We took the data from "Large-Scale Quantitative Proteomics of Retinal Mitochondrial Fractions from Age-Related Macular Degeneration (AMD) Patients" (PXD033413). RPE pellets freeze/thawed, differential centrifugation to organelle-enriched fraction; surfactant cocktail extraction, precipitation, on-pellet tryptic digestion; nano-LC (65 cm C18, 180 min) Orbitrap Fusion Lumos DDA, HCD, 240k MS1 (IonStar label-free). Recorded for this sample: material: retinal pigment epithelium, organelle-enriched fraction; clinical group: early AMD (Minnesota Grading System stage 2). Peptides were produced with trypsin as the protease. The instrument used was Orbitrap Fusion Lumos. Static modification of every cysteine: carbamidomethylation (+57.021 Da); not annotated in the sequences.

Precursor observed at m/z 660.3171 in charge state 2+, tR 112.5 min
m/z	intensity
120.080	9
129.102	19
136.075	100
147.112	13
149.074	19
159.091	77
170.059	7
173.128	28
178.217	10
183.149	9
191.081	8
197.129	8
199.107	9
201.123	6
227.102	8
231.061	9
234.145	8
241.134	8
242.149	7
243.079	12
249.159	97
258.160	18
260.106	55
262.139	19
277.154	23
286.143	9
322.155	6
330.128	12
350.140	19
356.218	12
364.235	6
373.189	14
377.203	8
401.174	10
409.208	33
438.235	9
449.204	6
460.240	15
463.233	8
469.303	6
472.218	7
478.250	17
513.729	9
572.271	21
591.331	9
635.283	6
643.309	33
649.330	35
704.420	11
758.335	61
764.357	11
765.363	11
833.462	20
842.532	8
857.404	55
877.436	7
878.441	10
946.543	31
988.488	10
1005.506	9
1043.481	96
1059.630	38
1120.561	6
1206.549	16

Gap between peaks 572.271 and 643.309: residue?
The two peaks differ by 71.038; this matches alanine (A), residue mass 71.037.

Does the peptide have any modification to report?
None.

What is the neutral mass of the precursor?
Neutral mass = 2 × (m/z − 1.00728) = 1318.620 Da.

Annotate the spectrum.
147.112 is y1 +K, 262.139 is y2 +D, 409.208 is y3 +F, 572.271 is y4 +Y, 643.309 is y5 +A, 322.155 is y5^2, 758.335 is y6 +D, 857.404 is y7 +V, 1043.481 is y8 +W, 1206.549 is y9 +Y, 277.154 is b2 +LY, 463.233 is b3 +W, 129.102 is y1-H2O, 513.729 is y8-NH3^2, 249.159 is a2, 449.204 is int VDAY, 472.218 is int WVDA, 120.080 is immonium F, 136.075 is immonium Y, 159.091 is immonium W

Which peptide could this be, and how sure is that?
LYWVDAYFDK - very high